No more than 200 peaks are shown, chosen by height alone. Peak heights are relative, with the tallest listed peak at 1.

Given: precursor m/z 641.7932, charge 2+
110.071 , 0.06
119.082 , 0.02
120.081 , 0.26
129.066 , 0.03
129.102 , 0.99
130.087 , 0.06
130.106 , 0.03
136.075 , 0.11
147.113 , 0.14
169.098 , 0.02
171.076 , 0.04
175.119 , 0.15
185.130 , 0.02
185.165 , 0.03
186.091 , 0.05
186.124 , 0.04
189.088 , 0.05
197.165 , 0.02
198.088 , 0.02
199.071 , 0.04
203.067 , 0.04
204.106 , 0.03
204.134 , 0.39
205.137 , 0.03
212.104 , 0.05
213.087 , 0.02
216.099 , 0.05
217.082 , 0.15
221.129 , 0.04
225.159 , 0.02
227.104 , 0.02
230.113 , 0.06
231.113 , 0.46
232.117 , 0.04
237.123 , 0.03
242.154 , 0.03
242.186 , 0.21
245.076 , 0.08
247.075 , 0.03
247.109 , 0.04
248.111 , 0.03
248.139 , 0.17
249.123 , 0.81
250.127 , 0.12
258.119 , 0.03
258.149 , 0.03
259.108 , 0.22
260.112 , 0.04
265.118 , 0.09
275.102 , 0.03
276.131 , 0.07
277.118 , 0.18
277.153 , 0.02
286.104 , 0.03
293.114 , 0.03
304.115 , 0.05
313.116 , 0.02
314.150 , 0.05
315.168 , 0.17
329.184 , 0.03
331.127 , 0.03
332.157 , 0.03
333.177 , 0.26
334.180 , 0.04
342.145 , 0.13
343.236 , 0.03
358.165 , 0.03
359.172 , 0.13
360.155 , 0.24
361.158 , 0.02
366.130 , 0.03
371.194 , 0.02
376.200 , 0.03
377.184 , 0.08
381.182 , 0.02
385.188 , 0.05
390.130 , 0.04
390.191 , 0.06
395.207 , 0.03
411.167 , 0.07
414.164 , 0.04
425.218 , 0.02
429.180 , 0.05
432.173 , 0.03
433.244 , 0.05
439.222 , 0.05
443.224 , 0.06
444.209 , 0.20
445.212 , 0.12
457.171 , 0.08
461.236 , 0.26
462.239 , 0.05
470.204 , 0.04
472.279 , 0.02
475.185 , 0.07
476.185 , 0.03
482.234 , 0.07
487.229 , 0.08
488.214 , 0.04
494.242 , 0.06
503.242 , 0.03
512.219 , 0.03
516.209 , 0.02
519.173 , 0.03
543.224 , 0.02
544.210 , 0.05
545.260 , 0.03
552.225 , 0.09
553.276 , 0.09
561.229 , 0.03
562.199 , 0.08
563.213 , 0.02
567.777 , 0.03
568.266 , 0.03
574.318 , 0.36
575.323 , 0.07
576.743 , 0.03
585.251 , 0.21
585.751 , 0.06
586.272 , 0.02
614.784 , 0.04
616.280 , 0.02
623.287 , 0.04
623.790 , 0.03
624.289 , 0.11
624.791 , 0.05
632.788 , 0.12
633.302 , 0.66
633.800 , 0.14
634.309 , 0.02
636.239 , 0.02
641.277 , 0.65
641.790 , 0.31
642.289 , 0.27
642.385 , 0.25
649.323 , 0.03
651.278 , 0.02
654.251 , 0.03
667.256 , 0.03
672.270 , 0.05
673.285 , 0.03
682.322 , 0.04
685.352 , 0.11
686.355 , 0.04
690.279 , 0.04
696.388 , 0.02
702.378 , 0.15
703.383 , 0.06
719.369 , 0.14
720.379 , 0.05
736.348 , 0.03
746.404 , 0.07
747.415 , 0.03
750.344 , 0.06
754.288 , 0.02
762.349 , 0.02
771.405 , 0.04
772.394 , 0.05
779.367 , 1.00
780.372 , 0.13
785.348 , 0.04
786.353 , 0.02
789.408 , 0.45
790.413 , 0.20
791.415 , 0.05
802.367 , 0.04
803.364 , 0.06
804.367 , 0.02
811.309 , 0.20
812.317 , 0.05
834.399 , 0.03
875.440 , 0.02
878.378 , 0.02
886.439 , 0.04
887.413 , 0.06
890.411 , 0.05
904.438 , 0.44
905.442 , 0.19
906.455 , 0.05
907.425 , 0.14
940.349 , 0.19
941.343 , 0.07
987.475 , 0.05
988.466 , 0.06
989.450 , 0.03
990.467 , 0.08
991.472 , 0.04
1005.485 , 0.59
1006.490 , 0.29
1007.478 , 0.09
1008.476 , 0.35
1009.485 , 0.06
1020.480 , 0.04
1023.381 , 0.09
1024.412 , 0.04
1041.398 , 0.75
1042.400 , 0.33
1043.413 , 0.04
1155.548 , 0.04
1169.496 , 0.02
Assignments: 175.119 [y(1)]; 552.225 [y(4)]; 667.256 [y(5)]; 754.288 [y(6)]; 811.309 [y(7)]; 940.349 [y(8)]; 1041.398 [y(9)]; 1169.496 [y(10)]; 585.251 [y(10)++]; 242.186 [b(2)]; 343.236 [b(3)]; 472.279 [b(4)]; 1023.381 [y(9)-H2O]; 225.159 [b(2)-NH3]; 488.214 [b(9)-H2O++]; 632.788 [precursor-H2O++]; 641.790 [precursor++]; 585.751 [y(10)++ isotope]; 642.289 [precursor++ isotope]; 812.317 [y(7) isotope]; 1042.400 [y(9) isotope]
Matches:
  LKTEGSDLC(+45.99)DR (90%)
Molecular formula: C50H87N15O20S2; Calculated mass: 1281.5693 Da; Cleavages seen: 8 of 10; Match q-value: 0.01

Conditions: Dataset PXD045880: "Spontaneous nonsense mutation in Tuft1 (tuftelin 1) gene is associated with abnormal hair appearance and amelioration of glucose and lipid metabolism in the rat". Derived from Rattus norvegicus. Sample details: strain: BXH6 recombinant inbred; material: liver; genotype: wild type. Digestion enzyme: trypsin. Acquisition: HCD on Orbitrap Exploris 480.